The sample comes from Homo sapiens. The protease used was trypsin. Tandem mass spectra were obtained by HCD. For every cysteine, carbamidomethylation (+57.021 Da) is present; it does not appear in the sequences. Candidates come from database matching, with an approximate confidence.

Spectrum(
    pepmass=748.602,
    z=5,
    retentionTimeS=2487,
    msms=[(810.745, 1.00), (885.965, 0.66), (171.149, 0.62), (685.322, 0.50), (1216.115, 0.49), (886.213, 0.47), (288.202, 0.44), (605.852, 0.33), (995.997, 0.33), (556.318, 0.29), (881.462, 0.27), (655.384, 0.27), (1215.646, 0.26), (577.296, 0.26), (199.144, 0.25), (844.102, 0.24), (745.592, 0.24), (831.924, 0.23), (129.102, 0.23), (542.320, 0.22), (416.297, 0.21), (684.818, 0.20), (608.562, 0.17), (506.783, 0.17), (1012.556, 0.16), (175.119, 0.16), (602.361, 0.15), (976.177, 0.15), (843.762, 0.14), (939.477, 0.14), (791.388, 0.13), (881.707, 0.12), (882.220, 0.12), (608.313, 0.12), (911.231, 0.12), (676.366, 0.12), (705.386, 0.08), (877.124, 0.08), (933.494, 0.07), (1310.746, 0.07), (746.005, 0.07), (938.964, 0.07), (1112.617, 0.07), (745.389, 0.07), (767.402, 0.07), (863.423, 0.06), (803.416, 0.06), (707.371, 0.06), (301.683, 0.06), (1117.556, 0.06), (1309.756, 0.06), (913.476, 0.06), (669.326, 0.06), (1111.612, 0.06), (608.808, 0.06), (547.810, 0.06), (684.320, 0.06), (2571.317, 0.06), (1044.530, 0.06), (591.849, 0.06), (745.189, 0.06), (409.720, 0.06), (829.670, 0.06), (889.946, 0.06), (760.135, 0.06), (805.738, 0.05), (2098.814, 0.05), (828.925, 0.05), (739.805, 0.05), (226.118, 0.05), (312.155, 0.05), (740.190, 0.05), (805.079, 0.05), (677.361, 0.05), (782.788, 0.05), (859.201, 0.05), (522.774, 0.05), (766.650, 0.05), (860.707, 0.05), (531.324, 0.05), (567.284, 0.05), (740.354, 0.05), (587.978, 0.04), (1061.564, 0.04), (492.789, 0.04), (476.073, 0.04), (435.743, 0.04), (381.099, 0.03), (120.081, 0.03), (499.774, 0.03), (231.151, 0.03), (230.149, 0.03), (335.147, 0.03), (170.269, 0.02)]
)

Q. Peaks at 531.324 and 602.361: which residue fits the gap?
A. gap=71.037; residue=alanine (A); residue mass=71.037

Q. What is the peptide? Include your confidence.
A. VVTKTFHGAGLVVPVDKNDVGYRELPETDADLKR
How sure: near certain

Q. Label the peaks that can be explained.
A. immonium F at 120.081, a2 at 171.149, y1 at 175.119, b2 at 199.144, internal TK at 230.149, y5(2+) at 301.683, internal PVD at 312.155, y7(2+) at 409.720, y3 at 416.297, b8(2+) at 435.743, b10(2+) at 499.774, y9(2+) at 522.774, y4 at 531.324, b11-17(2+) at 547.810, b11(2+) at 556.318, y15(3+) at 587.978, y5 at 602.361, b12(2+) at 605.852, b13(2+) at 655.384, prec-17(5+) at 745.189, prec-17(5+) M+1 at 745.389, prec-17(5+) M+2 at 745.592, y13(2+) at 803.416, y21(3+) at 810.745, y14(2+) at 831.924, y22(3+) at 843.762, y22(3+) M+1 at 844.102, y15(2+) at 881.462, y25(3+) at 933.494, y16(2+) at 938.964, y27(3+) at 976.177, y17(2+) at 995.997, y9 at 1044.530, b11 at 1111.612, b11 M+1 at 1112.617, y19(2+) at 1117.556, b13 at 1309.756